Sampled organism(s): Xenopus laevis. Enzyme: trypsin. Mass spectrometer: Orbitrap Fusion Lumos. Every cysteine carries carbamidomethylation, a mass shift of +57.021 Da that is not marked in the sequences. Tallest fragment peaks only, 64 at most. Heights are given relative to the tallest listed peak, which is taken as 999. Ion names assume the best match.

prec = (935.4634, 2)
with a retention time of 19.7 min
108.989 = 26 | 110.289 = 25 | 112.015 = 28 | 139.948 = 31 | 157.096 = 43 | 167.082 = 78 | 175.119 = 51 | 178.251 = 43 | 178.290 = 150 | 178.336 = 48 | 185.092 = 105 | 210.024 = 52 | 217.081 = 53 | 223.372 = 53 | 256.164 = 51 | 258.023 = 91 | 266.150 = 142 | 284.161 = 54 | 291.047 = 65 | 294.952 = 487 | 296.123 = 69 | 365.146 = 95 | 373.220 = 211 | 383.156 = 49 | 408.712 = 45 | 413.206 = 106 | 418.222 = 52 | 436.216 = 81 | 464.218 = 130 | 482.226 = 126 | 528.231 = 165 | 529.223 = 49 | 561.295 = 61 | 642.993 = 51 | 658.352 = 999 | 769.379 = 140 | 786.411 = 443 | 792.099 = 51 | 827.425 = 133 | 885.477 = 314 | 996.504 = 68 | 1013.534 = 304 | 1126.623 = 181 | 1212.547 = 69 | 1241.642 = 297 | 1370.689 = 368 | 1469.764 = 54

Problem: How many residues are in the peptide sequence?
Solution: Peptide length = 17 residues.

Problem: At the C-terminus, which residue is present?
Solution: It is arginine (R).

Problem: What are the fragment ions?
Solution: y1 +R at 175.119, y3 +PT at 373.220, y5 +ST at 561.295, y6 +P at 658.352, y7 +Q at 786.411, y8 +V at 885.477, y9 +Q at 1013.534, y10 +L at 1126.623, y11 +D at 1241.642, y12 +E at 1370.689, y13 +V at 1469.764, y15++ +PS at 827.425, b2 +ES at 217.081, y7-NH3 at 769.379, y9-NH3 at 996.504, b3-H2O at 296.123, b4-H2O at 383.156, b5-H2O at 482.226, internal SP-CO at 157.096, internal SP-H2O at 167.082, internal SP at 185.092, internal PSV-H2O at 266.150, internal PSV at 284.161, internal PSVE at 413.206, internal PSVED at 528.231

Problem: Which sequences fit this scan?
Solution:
1. ESPSVEDLQVQPSTPTR, probability 0.99

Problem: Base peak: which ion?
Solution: The peak at m/z 658.352 belongs to y6, i.e. the last 6 residues (PSTPTR), charge 1+.